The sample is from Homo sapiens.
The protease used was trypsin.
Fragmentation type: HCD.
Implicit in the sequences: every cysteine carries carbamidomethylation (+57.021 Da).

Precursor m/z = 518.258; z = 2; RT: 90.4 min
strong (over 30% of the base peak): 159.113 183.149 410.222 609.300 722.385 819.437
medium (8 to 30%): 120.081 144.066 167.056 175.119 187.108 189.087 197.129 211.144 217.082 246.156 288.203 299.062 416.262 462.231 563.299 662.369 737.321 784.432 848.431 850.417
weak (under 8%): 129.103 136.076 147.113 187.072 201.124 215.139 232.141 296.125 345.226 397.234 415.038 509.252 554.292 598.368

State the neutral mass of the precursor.
Computed: 1034.501 Da. Method: (m/z − 1.00728) × 2.

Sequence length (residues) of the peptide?
9 residues.

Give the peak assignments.
y1 +R (175.119), y2 +A (246.156), y4 +SE (462.231), y5 +F (609.300), y6 +L (722.385), y7 +P (819.437), y7(2+) (410.222), b2 +DT (217.082), b3-H2O (296.125), a2 (189.087), prec-H2O(2+) (509.252), PL-CO internal (183.149), PL internal (211.144), imm F (120.081)

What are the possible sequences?
DTPLFSEAR - firm

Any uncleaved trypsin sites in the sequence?
No missed sites.

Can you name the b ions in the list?
b2.

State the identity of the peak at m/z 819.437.
m/z: 819.437 | Ion: y7 | Description: the last 7 residues (PLFSEAR), charge 1+

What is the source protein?
Acetyl-CoA carboxylase 2 (ACACB, O00763), residues 1395 to 1403.